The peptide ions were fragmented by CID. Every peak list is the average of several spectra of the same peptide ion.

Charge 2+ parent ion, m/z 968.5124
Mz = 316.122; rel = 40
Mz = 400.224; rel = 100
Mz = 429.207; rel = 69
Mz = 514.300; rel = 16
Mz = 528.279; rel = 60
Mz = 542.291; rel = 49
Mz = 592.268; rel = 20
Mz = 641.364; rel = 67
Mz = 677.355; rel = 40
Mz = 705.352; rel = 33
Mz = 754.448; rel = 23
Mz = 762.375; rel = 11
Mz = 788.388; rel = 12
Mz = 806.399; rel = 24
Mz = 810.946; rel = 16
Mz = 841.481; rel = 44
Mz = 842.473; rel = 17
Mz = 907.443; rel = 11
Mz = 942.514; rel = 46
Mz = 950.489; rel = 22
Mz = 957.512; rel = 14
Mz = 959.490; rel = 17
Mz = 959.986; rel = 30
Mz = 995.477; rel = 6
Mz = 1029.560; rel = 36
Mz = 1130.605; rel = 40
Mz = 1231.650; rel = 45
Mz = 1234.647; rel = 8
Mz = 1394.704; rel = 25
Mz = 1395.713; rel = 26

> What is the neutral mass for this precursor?
The calculation (m/z − 1.00728) × 2 returns 1935.010 Da.

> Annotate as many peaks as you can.
y(3) +PQR = 400.22, y(4) +Q = 528.28, y(5) +L = 641.36, y(6) +I = 754.45, y(7) +S = 841.48, y(8) +T = 942.51, y(9) +S = 1029.56, y(10) +T = 1130.61, y(11) +T = 1231.65, y(12) +Y = 1394.70, y(14) 2+ +LL = 810.95, b(2) +WE = 316.12, b(3) +L = 429.21, b(4) +L = 542.29, b(5) +Y = 705.35, b(6) +T = 806.40, b(7) +T = 907.44, b(6)-H2O = 788.39, a(4) = 514.30, a(5) = 677.36, prec-H2O 2+ = 959.49, prec-NH3 2+ = 959.99, y(7) isotope = 842.47, y(12) isotope = 1395.71

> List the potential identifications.
WELLYTTSTSILQPQR [0.99]

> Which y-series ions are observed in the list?
y3, y4, y5, y6, y7, y8, y9, y10, y11, y12 and y14.

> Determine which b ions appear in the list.
b2, b3, b4, b5, b6 and b7.

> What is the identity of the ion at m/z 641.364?
At m/z 641.364 the ion is y(5), which denotes the last 5 residues (LQPQR), charge 1+.

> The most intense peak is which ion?
The peak at m/z 400.224 is y(3): the last 3 residues (PQR), charge 1+.